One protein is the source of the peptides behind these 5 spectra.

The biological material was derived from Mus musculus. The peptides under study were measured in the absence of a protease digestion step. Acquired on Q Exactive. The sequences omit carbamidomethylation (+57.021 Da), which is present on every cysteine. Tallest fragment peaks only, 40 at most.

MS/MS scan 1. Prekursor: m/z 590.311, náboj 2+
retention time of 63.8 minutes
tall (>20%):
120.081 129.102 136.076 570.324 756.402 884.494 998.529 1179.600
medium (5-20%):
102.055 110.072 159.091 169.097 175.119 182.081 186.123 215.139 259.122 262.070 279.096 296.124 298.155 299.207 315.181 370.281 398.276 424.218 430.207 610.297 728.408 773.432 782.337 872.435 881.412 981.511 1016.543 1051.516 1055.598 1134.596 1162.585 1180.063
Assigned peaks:
  884.494 b8+
  136.076 imm Y
  756.402 b7+
  570.324 b6+
  279.096 y2-NH3+
  981.511 b9-NH3+
  398.276 b4+
  296.124 y2+
  159.091 imm W
  182.081 y1+
  315.181 int WK
  610.297 y4+
  299.207 b3+
  424.218 y3+
  186.123 b2+
  370.281 a4+
  782.337 y6+
  1051.516 y9+
  169.097 b2-NH3+
  881.412 y7+
  430.207 int DWK
  728.408 a7+
Likeliest peptide: KGIVGDWKNY
Confidence: confident
Lower-ranked matches: none close

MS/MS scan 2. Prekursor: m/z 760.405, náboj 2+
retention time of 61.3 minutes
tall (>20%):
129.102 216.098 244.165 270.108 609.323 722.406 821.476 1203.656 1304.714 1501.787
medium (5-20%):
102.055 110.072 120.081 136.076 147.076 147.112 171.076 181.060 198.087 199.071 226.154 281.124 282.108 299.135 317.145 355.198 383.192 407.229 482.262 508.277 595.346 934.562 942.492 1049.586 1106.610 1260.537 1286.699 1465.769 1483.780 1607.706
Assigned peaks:
  1203.656 y11+
  244.165 y2+
  129.102 y1-H2O+
  270.108 int PGD
  216.098 b2+
  821.476 y7+
  722.406 y6+
  1304.714 y12+
  609.323 y5+
  299.135 b3-H2O+
  1106.610 y10+
  198.087 b2-H2O+
  1286.699 y12-H2O+
  934.562 y8+
  482.262 int PGDIV
  383.192 int PGDI
  136.076 imm Y
  317.145 b3+
  407.229 y3+
  1049.586 y9+
  199.071 b2-NH3+
  226.154 y2-H2O+
  508.277 y4+
  595.346 int PGDIVI
  147.112 y1+
Likeliest peptide: QSTPGDIVITTYPK
Confidence: confident
Lower-ranked matches: none close

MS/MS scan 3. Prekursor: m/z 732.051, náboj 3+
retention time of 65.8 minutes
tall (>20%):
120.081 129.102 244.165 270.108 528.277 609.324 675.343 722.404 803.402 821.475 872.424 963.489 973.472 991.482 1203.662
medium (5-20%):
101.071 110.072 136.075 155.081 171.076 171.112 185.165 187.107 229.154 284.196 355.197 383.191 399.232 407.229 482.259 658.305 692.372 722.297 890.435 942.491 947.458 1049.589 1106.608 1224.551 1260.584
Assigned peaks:
  1203.662 y11+
  872.424 b7-H2O+
  675.343 b5+
  991.482 b8+
  528.277 b4+
  803.402 b6+
  270.108 int PGD
  120.081 imm F
  821.475 y7+
  722.404 y6+
  244.165 y2+
  973.472 b8-H2O+
  963.489 a8+
  129.102 y1-H2O+
  609.324 y5+
  890.435 b7+
  1106.608 y10+
  383.191 int PGDI
  482.259 int PGDIV
  1260.584 b11+
  101.071 imm Q
  407.229 y3+
  136.075 imm Y
  399.232 b3+
  1049.589 y9+
  155.081 int PG
Likeliest peptide: RIEEFQSTPGDIVITTYPK
Confidence: confident
Lower-ranked matches: none close

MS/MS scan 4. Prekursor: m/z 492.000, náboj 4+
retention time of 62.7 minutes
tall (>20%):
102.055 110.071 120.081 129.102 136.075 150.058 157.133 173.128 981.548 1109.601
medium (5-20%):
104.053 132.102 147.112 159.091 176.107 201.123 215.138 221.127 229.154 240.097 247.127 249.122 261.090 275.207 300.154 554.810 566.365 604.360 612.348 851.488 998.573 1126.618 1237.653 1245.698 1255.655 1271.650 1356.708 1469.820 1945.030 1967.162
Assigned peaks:
  129.102 y1-H2O+
  120.081 imm F
  981.548 y8-NH3+
  1109.601 y9-NH3+
  102.055 imm E
  136.075 imm Y
  104.053 imm M
  998.573 y8+
  1237.653 y10-H2O+
  851.488 y7+
  147.112 y1+
  566.365 y4+
  249.122 b2+
  221.127 a2+
  275.207 y2+
  554.810 y9-H2O++
  1356.708 y11+
  1126.618 y9+
  1255.655 y10+
Likeliest peptide: FTMTQTEQFDAVYKKK
Confidence: confident
Lower-ranked matches: none close

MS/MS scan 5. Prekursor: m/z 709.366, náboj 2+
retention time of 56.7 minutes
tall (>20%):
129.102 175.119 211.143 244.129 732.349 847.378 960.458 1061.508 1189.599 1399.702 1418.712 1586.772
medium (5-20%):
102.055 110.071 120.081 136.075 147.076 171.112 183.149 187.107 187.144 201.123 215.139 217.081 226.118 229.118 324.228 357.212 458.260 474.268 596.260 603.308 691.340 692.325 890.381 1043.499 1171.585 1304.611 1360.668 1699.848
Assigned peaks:
  1061.508 y9+
  960.458 y8+
  1189.599 y10+
  847.378 y7+
  732.349 y6+
  175.119 y1+
  244.129 int DK
  458.260 b4+
  1043.499 y9-H2O+
  603.308 y5+
  474.268 y4+
  215.139 int TL
  201.123 a2+
  357.212 b3+
  229.118 b2+
  1171.585 y10-H2O+
  102.055 imm E
  187.144 int TL-CO
Likeliest peptide: LDKTLDEEALDR
Confidence: fairly confident
Lower-ranked matches: none close

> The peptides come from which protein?
Sulfotransferase 1B1 (Sult1b1, Q9QWG7).

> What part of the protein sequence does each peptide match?
RIEEFQSTPGDIVITTYPK (30-48), QSTPGDIVITTYPK (35-48), LDKTLDEEALDR (212-223), KGIVGDWKNY (259-268), FTMTQTEQFDAVYKKK (269-284).

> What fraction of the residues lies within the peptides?
Out of 299 residues, 57; that is 19%.